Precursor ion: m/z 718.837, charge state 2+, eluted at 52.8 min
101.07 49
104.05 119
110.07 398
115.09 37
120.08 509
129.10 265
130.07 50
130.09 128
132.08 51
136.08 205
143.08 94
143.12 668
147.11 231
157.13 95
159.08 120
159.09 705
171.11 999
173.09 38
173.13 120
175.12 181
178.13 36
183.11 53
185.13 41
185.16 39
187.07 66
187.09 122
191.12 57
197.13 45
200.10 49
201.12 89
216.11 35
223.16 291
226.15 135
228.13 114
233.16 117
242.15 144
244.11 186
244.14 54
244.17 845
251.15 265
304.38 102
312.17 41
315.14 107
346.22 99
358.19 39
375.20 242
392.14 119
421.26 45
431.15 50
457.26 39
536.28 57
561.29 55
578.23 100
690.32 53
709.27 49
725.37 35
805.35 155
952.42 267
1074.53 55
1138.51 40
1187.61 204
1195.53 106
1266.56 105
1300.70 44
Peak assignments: 147.11 [y1], 244.17 [y2], 375.20 [y3], 561.29 [y4], 690.32 [y5], 805.35 [y6], 952.42 [y7], 1138.51 [y8], 1195.53 [y9], 1266.56 [y10], 171.11 [b2], 242.15 [b3], 129.10 [y1-H2O], 130.09 [y1-NH3], 226.15 [y2-H2O], 143.12 [a2], 115.09 [int(AA-CO)], 143.08 [int(AA)], 200.10 [int(AAG)], 216.11 [int(GW-CO)], 244.11 [int(GW)], 315.14 [int(AGW)], 392.14 [int(FDE)], 431.15 [int(DEW)], 578.23 [int(WFDE)], 104.05 [immonium M], 120.08 [immonium F], 159.09 [immonium W]
Suggested sequence: VAAGWFDEWMPK, 99%
PTMs: none
Molecular formula: C69H93N15O17S
Share of listed intensity explained: 65%
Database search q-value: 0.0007
Protein: Polypeptide N-acetylgalactosaminyltransferase (PCOR1329_LOCUS45002, A0ABN9U5E0)
Neutral mass: 1435.659 Da

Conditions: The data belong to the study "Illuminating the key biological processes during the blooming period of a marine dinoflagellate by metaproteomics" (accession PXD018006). Source organism: Prorocentrum donghaiense. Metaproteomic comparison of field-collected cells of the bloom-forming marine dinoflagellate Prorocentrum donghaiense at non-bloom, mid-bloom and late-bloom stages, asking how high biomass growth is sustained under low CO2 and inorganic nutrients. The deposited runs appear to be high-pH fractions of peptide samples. Sample conditions: material: cells (field phytoplankton); setting: coastal sea, dinoflagellate bloom area; extract: tryptic peptides, high-pH reversed-phase fraction. The peptides result from digestion with trypsin. Peptides were fragmented with HCD and the spectra were recorded on Q Exactive HF.